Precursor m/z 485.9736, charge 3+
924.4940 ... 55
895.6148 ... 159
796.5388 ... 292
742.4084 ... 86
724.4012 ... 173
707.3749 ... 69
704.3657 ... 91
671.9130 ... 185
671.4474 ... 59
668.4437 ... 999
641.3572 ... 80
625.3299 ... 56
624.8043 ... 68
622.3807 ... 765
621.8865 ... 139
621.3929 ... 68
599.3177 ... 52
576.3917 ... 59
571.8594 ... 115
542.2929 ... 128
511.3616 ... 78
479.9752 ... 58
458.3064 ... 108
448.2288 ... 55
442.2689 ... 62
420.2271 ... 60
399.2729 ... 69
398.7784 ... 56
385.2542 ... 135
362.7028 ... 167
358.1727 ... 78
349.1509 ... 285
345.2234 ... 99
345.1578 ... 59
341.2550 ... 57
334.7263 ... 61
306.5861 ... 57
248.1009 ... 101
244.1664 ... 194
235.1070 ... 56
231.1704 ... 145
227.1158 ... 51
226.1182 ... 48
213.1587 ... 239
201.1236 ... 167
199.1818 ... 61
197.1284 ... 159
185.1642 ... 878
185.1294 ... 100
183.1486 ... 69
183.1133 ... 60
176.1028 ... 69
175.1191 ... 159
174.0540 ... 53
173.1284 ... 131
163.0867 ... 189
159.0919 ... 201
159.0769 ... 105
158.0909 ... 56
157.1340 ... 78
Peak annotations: 668.4437: y6, 185.1642: a2, 622.3807: y11²⁺, 796.5388: y7, 349.1509: internal-TGW[+3.9949], 213.1587: b2, 159.0919: imm W, 671.9130: y12²⁺, 201.1236: internal-VT, 895.6148: y8, 175.1191: y1, 173.1284: internal-VT-CO, 571.8594: y10²⁺, 458.3064: y4, 159.0769: internal-TG, 248.1009: internal-GW[+3.9949], 345.2234: y3, 334.7263: y6²⁺, 183.1133: internal-VT-H2O, 479.9752: precursor-H2O³⁺, 158.0909: y1-NH3, 398.7784: y7²⁺
Ranking:
1. LVTGW[+3.9949]VKPIIIGR: 85%
2. anything else: 15%
Elemental formula: C69H118N18O16
Calculated mass: 1454.8973 Da
Source protein: Isocitrate dehydrogenase [NADP] (Idh1, G3HU51)
Residues: 120-132
Species: Cricetulus griseus
Measured neutral mass: 1454.899 Da
Residues the ladder does not order: G4-W5, P8-I9, I11-G12

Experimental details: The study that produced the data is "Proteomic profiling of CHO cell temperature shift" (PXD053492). Organism: Cricetulus griseus. Sample details: strain: CHO-K1 (monoclonal antibody producing); material: cells; medium: SFM-II; treatment: 37 °C (no shift). Digestion enzyme: trypsin. Fragment spectra were generated by HCD and measured on Orbitrap Eclipse.